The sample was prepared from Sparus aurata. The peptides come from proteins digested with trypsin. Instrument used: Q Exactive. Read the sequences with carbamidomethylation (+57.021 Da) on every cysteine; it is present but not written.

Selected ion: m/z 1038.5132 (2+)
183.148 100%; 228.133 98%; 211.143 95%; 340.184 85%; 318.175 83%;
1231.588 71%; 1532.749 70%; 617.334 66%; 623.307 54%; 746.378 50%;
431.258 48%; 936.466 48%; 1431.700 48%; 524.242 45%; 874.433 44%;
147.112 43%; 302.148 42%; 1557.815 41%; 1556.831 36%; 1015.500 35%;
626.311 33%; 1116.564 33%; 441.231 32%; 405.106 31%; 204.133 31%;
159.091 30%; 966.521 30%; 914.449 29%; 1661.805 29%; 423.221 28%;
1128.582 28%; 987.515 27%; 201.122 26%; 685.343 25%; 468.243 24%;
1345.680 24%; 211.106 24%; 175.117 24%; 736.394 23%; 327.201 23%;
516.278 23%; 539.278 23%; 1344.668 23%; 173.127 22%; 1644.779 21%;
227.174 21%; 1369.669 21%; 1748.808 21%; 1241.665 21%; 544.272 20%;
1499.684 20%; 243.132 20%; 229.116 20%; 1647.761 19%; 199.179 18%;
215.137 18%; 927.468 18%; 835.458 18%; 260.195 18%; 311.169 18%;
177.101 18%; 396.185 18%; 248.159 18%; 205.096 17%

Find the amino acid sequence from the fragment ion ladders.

The precursor at m/z 1038.5132 with charge 2+ has a neutral mass of 2075.012 Da.

y ladder, starting at 19.018 for water plus a proton, read from the C-terminus:
y1 147.112: +128.094 = K
y2 204.133: +57.021 = G
y3 318.175: +114.042 = N
y4 431.258: +113.083 = L/I
y5 617.334: +186.076 = W
y6 746.378: +129.044 = E
y7 874.433: +128.055 = Q
y8 987.515: +113.082 = L/I
y9 1116.564: +129.049 = E
y10 1231.588: +115.024 = D
y11 1344.668: +113.080 = L/I
y12 1431.700: +87.032 = S
y13 1532.749: +101.049 = T
Gap between the last y ion and the whole peptide (MH+): 543.27 = a stretch that the mass alone does not identify

b ions read from the N-terminal end; the starting point is a proton (1.007):
b2 205.096: +204.089 = a gap consistent with F + G
b3 302.148: +97.052 = P
b5 544.272: +242.124 = a gap consistent with E + L/I, or K + N

Reading, N- to C-terminus: [204.089 Da]P[242.124 Da]TSLDELQEWLNGK (unresolved stretches are given as masses). L = Leu or Ile.

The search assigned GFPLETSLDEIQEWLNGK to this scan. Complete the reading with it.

204.089 Da is GF, whose residues add up to 204.090.
242.124 Da is LE, whose residues add up to 242.127.
Whole peptide: calculated 2075.021 Da, measured 2075.012.

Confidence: very high, 99%
Matched peaks: [(147.112, "y1"), (204.133, "y2"), (318.175, "y3"), (431.258, "y4"), (617.334, "y5"), (746.378, "y6"), (874.433, "y7"), (987.515, "y8"), (1116.564, "y9"), (1231.588, "y10"), (1344.668, "y11"), (1431.700, "y12"), (1532.749, "y13"), (936.466, "y16++"), (205.096, "b2"), (302.148, "b3"), (544.272, "b5"), (927.468, "y16-H2O++"), (177.101, "a2"), (516.278, "a5"), (340.184, "PLE internal"), (441.231, "PLET internal"), (159.091, "imm(W)"), (1345.680, "y11 M+1")]